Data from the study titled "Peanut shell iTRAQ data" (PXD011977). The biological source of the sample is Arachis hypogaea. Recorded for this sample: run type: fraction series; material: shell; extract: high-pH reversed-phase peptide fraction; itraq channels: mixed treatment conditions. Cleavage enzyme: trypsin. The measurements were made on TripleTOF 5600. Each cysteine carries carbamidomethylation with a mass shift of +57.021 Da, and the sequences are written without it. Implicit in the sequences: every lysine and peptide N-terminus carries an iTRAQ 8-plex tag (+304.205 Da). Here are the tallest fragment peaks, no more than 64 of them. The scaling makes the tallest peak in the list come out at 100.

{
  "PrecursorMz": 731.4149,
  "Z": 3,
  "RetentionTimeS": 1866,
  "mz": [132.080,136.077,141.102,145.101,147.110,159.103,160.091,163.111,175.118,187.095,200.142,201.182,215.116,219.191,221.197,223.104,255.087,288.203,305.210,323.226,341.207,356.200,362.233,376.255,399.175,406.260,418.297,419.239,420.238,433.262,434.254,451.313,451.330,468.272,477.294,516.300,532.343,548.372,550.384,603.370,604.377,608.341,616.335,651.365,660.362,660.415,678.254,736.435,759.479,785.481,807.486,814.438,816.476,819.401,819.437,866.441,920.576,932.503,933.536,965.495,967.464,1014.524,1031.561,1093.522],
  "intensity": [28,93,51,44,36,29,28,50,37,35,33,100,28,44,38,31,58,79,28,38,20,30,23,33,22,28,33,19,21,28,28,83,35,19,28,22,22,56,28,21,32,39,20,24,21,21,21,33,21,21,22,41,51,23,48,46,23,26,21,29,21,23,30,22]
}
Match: ATMPNIVNQLANAVK (confidence 90%)
Modified residues: only the fixed ones; Calculated monoisotopic mass: 2191.2608 Da; Precursor mass error: -17.3 ppm; Matched intensity: 16%; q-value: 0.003; Source protein: GDSL esterase/lipase (Ahy_B10g101759, A0A444X0E4); Taxon: Arachis hypogaea; Measured neutral mass: 2191.223 Da
Matched peaks: {"451.313": "y1", "550.384": "y2", "376.255": "b1", "477.294": "b2", "608.341": "b3", "819.437": "b5", "932.503": "b6", "1031.561": "b7", "305.210": "cleaved tag"}